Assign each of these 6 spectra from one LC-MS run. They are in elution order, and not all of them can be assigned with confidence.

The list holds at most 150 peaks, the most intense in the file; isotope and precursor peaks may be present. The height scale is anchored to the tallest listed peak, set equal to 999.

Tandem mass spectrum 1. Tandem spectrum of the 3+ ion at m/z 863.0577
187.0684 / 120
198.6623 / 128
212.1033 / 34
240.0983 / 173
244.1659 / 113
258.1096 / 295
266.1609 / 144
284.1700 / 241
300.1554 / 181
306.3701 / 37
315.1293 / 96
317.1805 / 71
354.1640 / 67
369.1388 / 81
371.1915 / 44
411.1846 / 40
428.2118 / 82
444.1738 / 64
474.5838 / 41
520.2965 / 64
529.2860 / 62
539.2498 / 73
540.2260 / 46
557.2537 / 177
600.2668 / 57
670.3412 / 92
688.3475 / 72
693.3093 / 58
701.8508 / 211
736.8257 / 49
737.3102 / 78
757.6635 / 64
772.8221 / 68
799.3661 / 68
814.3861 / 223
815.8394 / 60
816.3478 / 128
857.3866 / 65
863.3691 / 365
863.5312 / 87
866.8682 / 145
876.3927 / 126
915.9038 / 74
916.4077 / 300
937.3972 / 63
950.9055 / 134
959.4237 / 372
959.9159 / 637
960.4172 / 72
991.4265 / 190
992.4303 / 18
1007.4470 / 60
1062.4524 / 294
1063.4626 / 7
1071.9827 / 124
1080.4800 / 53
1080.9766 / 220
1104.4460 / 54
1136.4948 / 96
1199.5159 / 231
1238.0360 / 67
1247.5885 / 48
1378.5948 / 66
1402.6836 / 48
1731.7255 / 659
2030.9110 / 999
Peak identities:
y_2 +HK: 284.1700
y_4 +VH: 520.2965
y_8: 876.3927
y_9 +D: 991.4265
y_10 +A: 1062.4524
y_11 +H: 1199.5159
y_11++: 600.2668
y_16++: 815.8394
y_17 +T: 1731.7255
y_18++ +V: 915.9038
y_19++ +S: 959.4237
y_20 +L: 2030.9110
y_21++ +E: 1080.4800
b_3 +LGE: 300.1554
b_4 +Q: 428.2118
b_5 +E: 557.2537
b_6 +L: 670.3412
y_2-H2O: 266.1609
y_19-NH3++: 950.9055
y_20-NH3++: 1007.4470
y_21-NH3++: 1071.9827
b_4-NH3: 411.1846
b_5-H2O: 539.2498
b_5-NH3: 540.2260
p-NH3+++: 857.3866
internal EQ-H2O: 240.0983
internal EQ: 258.1096
internal GEQ: 315.1293
internal GDD[-18.0106]V: 369.1388
internal QEL: 371.1915
internal GEQE: 444.1738
y_9 iso1: 992.4303
y_10 iso1: 1063.4626
Possible identities:
1. LGEQELSVTSASGEHADSGDD[-18.0106]VHHK (about even, 40%)
2. LGEQELSVTSASGEHADSGD[-18.0106]DVHHK (about even, 40%)
3. LGEQELSVTSASGEHADS[-18.0106]GDDVHHK (less likely, 10%)

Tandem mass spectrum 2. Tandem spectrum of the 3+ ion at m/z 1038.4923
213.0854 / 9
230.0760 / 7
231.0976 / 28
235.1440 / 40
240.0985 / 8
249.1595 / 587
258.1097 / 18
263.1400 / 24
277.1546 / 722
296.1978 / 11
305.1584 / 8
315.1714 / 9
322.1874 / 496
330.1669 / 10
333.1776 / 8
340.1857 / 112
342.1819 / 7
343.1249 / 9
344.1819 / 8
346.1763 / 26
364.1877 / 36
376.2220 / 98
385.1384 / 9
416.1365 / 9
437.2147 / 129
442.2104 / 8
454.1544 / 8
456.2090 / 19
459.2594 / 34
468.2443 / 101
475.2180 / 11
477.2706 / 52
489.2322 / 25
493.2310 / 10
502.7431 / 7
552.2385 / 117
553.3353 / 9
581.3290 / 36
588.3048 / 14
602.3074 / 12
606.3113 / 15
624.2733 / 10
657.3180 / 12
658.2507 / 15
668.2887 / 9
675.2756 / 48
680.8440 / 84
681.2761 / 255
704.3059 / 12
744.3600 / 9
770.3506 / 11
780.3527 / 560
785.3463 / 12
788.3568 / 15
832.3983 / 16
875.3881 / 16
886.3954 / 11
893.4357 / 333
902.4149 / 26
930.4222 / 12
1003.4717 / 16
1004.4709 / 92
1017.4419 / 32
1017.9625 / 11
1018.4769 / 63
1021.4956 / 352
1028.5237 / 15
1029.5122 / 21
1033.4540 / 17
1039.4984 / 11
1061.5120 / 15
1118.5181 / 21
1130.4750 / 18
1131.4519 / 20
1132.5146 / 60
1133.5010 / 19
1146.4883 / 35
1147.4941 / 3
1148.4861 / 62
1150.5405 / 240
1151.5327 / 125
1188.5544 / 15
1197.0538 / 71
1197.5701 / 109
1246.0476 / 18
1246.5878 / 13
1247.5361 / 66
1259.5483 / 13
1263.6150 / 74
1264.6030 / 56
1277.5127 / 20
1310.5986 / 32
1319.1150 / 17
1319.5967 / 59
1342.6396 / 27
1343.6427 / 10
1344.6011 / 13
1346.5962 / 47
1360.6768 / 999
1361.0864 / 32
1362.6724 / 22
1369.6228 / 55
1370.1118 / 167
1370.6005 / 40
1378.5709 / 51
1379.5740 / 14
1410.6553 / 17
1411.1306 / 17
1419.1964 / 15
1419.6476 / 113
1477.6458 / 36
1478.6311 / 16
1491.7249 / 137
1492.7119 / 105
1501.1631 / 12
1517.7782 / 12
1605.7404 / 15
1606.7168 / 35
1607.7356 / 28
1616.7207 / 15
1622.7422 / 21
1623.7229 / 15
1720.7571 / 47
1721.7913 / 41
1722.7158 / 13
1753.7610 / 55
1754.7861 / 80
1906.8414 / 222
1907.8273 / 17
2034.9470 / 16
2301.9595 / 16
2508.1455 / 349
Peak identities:
y_2 +FR: 322.1874
y_3 +D: 437.2147
y_4 +D: 552.2385
y_5 +E: 681.2761
y_6 +V: 780.3527
y_7 +I: 893.4357
y_8 +Q: 1021.4956
y_9 +E: 1150.5405
y_10 +L: 1263.6150
y_11 +P: 1360.6768
y_11++: 680.8440
y_12 +M: 1491.7249
y_13 +D: 1606.7168
y_14 +N: 1720.7571
y_16 +GE: 1906.8414
y_17 +K: 2034.9470
y_17++: 1017.9625
y_21++: 1197.0538
y_22 +N[+0.9840]: 2508.1455
y_23++ +E: 1319.1150
y_24++ +T: 1369.6228
b_2 +IY: 277.1546
b_3 +V: 376.2220
b_4 +T: 477.2706
b_5 +E: 606.3113
b_15: 1622.7422
b_16 +M: 1753.7610
y_2-NH3: 305.1584
y_8-H2O: 1003.4717
y_8-NH3: 1004.4709
y_8-NH3++: 502.7431
y_9-H2O: 1132.5146
y_9-NH3: 1133.5010
y_10-NH3: 1246.5878
y_11-H2O: 1342.6396
y_21-NH3++: 1188.5544
y_22-NH3++: 1246.0476
y_23-NH3++: 1310.5986
y_24-NH3++: 1361.0864
y_25-NH3++: 1410.6553
b_4-H2O: 459.2594
b_5-H2O: 588.3048
b_6-NH3: 704.3059
b_10-H2O: 1061.5120
b_15-NH3: 1605.7404
a_2: 249.1595
internal TE-H2O: 213.0854
internal ND: 230.0760
internal TE: 231.0976
internal YV-CO: 235.1440
internal EQ-H2O: 240.0985
internal EQ: 258.1097
internal YV: 263.1400
internal VTE: 330.1669
internal PLE: 340.1857
internal MPL: 342.1819
internal YVT-H2O: 346.1763
internal YVT: 364.1877
internal PLEQ: 468.2443
internal YVTE: 493.2310
internal PLEQI: 581.3290
y_11-H2O iso1: 1343.6427
Possible identities:
1. IYVTEN[+0.9840]GTSLKGENDMPLEQIVEDDFR (highly likely, 85%)
Calculated monoisotopic mass: 3112.4547 Da | Precursor error: +0.1 ppm

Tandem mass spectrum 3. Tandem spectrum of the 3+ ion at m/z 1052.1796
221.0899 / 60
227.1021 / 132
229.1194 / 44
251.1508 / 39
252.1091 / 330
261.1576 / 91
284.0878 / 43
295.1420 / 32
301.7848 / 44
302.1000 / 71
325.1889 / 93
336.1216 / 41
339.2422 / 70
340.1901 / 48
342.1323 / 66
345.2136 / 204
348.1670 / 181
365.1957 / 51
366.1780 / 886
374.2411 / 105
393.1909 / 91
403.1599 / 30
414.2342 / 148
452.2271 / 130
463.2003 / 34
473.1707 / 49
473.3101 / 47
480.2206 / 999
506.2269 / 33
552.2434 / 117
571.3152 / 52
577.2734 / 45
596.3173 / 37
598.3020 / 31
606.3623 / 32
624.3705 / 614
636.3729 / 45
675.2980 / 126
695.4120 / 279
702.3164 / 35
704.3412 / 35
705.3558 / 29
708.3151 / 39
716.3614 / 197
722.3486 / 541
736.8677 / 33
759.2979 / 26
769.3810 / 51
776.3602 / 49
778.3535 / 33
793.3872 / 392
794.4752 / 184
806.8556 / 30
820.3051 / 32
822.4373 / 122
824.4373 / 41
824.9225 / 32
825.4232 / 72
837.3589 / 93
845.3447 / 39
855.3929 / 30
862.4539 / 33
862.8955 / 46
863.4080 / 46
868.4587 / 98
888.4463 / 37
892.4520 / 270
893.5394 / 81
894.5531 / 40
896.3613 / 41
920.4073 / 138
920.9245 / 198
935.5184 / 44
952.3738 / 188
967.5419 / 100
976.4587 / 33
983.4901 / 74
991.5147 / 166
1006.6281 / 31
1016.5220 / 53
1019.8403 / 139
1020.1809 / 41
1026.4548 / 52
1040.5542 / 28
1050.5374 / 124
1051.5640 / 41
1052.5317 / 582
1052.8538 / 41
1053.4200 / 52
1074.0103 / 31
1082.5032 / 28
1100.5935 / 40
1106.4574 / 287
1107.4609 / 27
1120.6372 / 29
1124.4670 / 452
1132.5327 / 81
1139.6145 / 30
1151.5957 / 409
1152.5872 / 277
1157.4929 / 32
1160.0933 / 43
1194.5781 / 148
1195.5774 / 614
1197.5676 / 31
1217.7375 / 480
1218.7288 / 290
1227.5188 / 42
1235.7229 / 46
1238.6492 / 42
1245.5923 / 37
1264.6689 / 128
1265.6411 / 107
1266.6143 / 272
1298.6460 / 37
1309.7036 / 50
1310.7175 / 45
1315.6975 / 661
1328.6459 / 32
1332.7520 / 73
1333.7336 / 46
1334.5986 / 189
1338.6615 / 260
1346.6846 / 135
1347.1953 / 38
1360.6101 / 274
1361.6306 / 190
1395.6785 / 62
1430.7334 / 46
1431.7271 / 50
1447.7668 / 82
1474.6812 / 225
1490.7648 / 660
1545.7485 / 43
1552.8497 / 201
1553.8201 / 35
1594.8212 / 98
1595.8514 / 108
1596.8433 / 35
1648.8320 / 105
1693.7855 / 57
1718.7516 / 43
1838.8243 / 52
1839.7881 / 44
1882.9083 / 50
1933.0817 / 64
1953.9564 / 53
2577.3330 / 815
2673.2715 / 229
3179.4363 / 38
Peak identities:
y_3 +PTK: 345.2136
y_6 +PLS[+79.9663]: 722.3486
y_7 +A: 793.3872
y_8 +V: 892.4520
y_9 +V: 991.5147
y_12 +PNL: 1315.6975
y_13 +D: 1430.7334
y_14 +D: 1545.7485
b_2 +DL: 229.1194
b_3 +H: 366.1780
b_4 +N: 480.2206
b_5 +P: 577.2734
b_6 +M: 708.3151
b_7 +E: 837.3589
b_8 +D: 952.3738
b_10 +TA: 1124.4670
b_12 +PI: 1334.5986
b_15++ +KFD: 862.8955
b_16 +D: 1839.7881
b_16++: 920.4073
b_19++ +PNL: 1082.5032
b_23++: 1265.6411
y_4-H3PO4: 414.2342
y_6-H3PO4: 624.3705
y_6-H2O: 704.3412
y_7-H3PO4: 695.4120
y_7-NH3: 776.3602
y_8-H3PO4: 794.4752
y_9-H3PO4: 893.5394
y_10-H3PO4: 1006.6281
y_12-H3PO4: 1217.7375
y_13-H3PO4: 1332.7520
y_14-H3PO4: 1447.7668
y_15-H3PO4: 1594.8212
y_18-H3PO4: 1933.0817
y_24-H3PO4: 2577.3330
b_3-H2O: 348.1670
b_4-NH3: 463.2003
b_10-H2O: 1106.4574
b_19-NH3++: 1074.0103
a_4: 452.2271
internal LH: 251.1508
internal HN: 252.1091
internal PNL: 325.1889
internal LHN: 365.1957
internal PMED: 473.1707
internal KFDD: 506.2269
internal PIKFDD: 716.3614
b_10-H2O iso1: 1107.4609
y_13 iso1: 1431.7271
Possible identities:
1. DLHNPMEDTAPIKFDDPNLVVAPLS[+79.9663]PTK (almost certain, 98%)
Calculated monoisotopic mass: 3153.5094 Da | Precursor error: +2.4 ppm

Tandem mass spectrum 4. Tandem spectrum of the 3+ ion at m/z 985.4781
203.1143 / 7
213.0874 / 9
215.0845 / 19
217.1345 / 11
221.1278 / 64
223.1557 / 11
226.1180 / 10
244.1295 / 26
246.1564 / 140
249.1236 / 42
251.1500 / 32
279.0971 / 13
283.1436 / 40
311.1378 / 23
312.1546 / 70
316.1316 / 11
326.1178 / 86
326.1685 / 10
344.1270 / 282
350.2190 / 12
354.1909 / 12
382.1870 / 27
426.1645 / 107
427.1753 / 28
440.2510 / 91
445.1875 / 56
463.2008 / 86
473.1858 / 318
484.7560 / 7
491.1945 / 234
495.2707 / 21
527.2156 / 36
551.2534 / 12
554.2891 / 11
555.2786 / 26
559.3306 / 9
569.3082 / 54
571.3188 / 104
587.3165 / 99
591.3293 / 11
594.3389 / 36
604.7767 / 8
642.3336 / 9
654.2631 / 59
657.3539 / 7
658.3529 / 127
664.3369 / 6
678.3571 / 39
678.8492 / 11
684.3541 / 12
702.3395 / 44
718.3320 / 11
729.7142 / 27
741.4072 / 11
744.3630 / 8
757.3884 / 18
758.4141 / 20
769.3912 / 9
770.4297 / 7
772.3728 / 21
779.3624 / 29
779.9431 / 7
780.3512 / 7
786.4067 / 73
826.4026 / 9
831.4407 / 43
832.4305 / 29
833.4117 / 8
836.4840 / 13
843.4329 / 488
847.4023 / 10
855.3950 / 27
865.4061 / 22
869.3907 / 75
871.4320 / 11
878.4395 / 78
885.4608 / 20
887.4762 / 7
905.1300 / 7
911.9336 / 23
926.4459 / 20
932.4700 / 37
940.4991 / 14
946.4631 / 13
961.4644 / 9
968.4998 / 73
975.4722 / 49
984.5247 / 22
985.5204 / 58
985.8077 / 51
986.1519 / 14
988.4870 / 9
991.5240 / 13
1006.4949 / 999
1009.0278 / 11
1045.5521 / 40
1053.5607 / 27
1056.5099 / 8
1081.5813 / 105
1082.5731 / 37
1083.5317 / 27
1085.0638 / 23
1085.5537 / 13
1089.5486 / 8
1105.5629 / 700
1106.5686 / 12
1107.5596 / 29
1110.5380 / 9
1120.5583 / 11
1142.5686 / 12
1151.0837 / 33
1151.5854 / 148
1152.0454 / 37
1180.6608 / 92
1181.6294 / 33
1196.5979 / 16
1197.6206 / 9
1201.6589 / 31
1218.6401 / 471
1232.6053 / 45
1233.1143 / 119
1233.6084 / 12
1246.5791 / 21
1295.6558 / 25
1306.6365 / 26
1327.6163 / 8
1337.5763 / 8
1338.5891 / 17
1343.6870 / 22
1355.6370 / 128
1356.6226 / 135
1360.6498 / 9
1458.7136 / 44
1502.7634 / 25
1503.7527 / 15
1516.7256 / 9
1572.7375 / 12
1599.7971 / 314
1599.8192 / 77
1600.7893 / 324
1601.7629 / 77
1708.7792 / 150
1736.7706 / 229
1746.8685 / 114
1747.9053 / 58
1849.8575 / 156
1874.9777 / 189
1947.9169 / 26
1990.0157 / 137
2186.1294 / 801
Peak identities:
y_2 +AR: 246.1564
y_5 +PVE: 571.3188
y_6 +S: 658.3529
y_7 +Q: 786.4067
y_8 +G: 843.4329
y_9 +Y: 1006.4949
y_10 +V: 1105.5629
y_11 +L: 1218.6401
y_12++ +H: 678.3571
y_13 +F: 1502.7634
y_14 +P: 1599.8192
y_15 +F: 1746.8685
y_16 +K: 1874.9777
y_17 +D: 1990.0157
y_19 +PV: 2186.1294
y_20++ +D: 1151.0837
y_21++ +Y: 1232.6053
b_3 +C[+39.9949]VT: 344.1270
b_4 +F: 491.1945
b_5 +Y: 654.2631
b_10++: 604.7767
b_14: 1736.7706
b_15 +L: 1849.8575
b_17++ +VY: 1056.5099
y_5-NH3: 554.2891
y_7-NH3: 769.3912
y_8-NH3: 826.4026
y_9-H2O: 988.4870
y_19-NH3++: 1085.0638
y_20-NH3++: 1142.5686
b_3-H2O: 326.1178
b_4-H2O: 473.1858
b_11-H2O: 1337.5763
b_11-NH3: 1338.5891
a_2: 215.0845
a_3: 316.1316
a_4: 463.2008
a_14: 1708.7792
internal DP: 213.0874
internal TF-CO: 221.1278
internal HL-CO: 223.1557
internal DK: 244.1295
internal TF: 249.1236
internal HL: 251.1500
internal YD: 279.0971
internal FY-CO: 283.1436
internal FY: 311.1378
internal DPV: 312.1546
internal PVE: 326.1685
internal HLV: 350.2190
internal PFH: 382.1870
internal FYD: 426.1645
internal PVDK: 440.2510
internal PFHL: 495.2707
internal TFYD: 527.2156
internal PVDKF: 587.3165
internal PFHLV: 594.3389
y_10 iso1: 1106.5686
y_21++ iso1: 1233.1143
y_21++ iso2: 1233.6084
Possible identities:
1. C[+39.9949]VTFYDPVDKFPFHLVYGQSPVEAR (more likely than not, 70%)

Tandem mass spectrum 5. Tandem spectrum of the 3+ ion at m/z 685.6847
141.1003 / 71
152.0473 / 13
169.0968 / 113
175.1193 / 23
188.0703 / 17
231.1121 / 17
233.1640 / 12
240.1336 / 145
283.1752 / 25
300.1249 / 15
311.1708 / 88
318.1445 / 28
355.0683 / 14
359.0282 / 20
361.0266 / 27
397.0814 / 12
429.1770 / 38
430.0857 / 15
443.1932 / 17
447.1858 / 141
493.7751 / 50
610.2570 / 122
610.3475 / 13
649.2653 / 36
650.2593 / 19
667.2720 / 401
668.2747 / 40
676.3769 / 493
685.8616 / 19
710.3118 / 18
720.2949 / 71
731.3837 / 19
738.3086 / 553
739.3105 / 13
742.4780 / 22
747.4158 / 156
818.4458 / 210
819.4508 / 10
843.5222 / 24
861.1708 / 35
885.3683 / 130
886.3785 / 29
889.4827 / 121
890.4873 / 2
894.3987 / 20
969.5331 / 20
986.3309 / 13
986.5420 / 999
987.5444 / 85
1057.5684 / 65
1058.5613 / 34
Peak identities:
y_1 +R: 175.1193
y_5: 676.3769
y_6 +A: 747.4158
y_7 +A: 818.4458
y_8 +A: 889.4827
y_9 +P: 986.5420
y_9++: 493.7751
y_10 +A: 1057.5684
b_2 +[+26.0157]-FG: 231.1121
b_3 +S: 318.1445
b_4 +E: 447.1858
b_5 +Y: 610.2570
b_6 +G: 667.2720
b_7 +A: 738.3086
b_8 +F: 885.3683
b_4-H2O: 429.1770
b_6-H2O: 649.2653
b_7-H2O: 720.2949
a_7: 710.3118
internal AP-CO: 141.1003
internal AP: 169.0968
internal APA: 240.1336
internal APAA: 311.1708
b_6 iso1: 668.2747
b_7 iso1: 739.3105
y_7 iso1: 819.4508
b_8 iso1: 886.3785
y_8 iso1: 890.4873
y_9 iso1: 987.5444
Possible identities:
1. [+26.0157]-FGSEYGAFLAPAAAPYLQR (highly likely, 90%)
Calculated monoisotopic mass: 2054.0262 Da | Precursor error: +3.0 ppm

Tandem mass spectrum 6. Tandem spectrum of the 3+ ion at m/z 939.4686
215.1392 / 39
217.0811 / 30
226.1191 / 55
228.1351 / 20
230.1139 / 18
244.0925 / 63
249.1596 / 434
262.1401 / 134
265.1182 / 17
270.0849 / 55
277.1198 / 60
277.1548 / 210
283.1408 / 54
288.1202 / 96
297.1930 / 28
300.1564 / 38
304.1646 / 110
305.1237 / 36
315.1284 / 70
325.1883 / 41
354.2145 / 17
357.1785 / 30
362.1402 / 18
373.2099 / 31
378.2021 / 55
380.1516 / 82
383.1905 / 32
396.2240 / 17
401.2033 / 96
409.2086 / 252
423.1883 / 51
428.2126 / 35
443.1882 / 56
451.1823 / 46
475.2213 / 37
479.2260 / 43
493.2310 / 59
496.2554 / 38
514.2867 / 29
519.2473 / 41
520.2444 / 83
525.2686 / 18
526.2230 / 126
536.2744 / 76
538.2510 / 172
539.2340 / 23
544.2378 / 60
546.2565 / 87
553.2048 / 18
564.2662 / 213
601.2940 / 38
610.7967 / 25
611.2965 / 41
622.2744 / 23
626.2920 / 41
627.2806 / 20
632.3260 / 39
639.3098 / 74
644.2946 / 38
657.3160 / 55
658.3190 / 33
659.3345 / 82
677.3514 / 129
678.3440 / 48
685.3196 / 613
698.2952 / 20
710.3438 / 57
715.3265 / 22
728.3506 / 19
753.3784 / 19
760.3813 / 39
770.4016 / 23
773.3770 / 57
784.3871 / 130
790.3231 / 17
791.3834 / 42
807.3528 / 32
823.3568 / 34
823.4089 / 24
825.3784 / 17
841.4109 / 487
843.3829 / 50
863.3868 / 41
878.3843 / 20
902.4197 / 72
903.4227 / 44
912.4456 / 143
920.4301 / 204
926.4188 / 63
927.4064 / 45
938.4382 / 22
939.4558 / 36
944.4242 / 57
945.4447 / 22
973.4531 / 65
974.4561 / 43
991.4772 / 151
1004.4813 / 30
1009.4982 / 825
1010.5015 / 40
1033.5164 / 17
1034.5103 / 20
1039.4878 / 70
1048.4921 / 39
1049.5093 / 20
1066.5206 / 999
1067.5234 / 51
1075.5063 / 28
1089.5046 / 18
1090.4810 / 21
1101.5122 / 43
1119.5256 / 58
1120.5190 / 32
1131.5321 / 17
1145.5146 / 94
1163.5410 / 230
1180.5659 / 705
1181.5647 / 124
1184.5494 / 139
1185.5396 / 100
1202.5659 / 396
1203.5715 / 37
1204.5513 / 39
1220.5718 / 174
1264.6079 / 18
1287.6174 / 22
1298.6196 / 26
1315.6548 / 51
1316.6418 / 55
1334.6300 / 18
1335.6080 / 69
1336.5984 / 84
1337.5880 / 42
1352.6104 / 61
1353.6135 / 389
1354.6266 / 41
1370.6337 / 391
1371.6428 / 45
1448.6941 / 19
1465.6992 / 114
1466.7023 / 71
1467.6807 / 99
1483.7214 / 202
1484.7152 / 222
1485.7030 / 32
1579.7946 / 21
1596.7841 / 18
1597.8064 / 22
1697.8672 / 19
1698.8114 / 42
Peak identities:
y_2 +DK: 262.1401
y_3 +F: 409.2086
y_4 +E: 538.2510
y_5 +F: 685.3196
y_6 +V: 784.3871
y_7 +G: 841.4109
y_8 +A: 912.4456
y_9 +P: 1009.4982
y_10 +G: 1066.5206
y_11 +N: 1180.5659
y_12 +W[+3.9949]: 1370.6337
y_13 +L: 1483.7214
y_15 +TI: 1697.8672
b_2 +LY: 277.1548
b_3 +T: 378.2021
b_4 +D: 493.2310
b_5 +A: 564.2662
b_6 +I: 677.3514
b_8 +NE: 920.4301
b_9 +A: 991.4772
b_10 +Q: 1119.5256
b_11 +T: 1220.5718
y_4-H2O: 520.2444
y_11-NH3: 1163.5410
y_12-NH3: 1353.6135
y_13-H2O: 1465.6992
b_4-H2O: 475.2213
b_5-H2O: 546.2565
b_6-H2O: 659.3345
b_7-H2O: 773.3770
b_8-H2O: 902.4197
b_10-H2O: 1101.5122
b_11-H2O: 1202.5659
b_12-H2O: 1315.6548
b_12-NH3: 1316.6418
a_2: 249.1596
a_5: 536.2744
internal TI: 215.1392
internal TD: 217.0811
internal GPA: 226.1191
internal IN: 228.1351
internal QT: 230.1139
internal NE: 244.0925
internal YT: 265.1182
internal FE: 277.1198
internal GPAG: 283.1408
internal TDA: 288.1202
internal DAI: 300.1564
internal LW[+3.9949]: 304.1646
internal W[+3.9949]N: 305.1237
internal NEA: 315.1284
internal PAGV: 325.1883
internal INE: 357.1785
internal TDAI: 401.2033
internal AINE: 428.2126
internal NEAQ: 443.1882
internal YTDA: 451.1823
internal PAGVFE: 601.2940
b_8-H2O iso1: 903.4227
y_9 iso1: 1010.5015
y_10 iso1: 1067.5234
b_10 iso1: 1120.5190
y_11 iso1: 1181.5647
b_11-H2O iso1: 1203.5715
y_12-NH3 iso1: 1354.6266
y_12 iso1: 1371.6428
y_13-H2O iso1: 1466.7023
y_13 iso1: 1484.7152
Possible identities:
1. LYTDAINEAQTILW[+3.9949]NGPAGVFEFDK (highly likely, 90%)
Calculated monoisotopic mass: 2815.3705 Da | Precursor error: +4.8 ppm

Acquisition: Species of origin: Sordaria macrospora. The sample: strain: R19027 (wild type); genotype: wild type; genome: PRJNA391581; material: mycelium; time: 7 days; medium: BMM liquid medium; method: trypsin digestion, pH 8. Proteolysis was carried out with trypsin.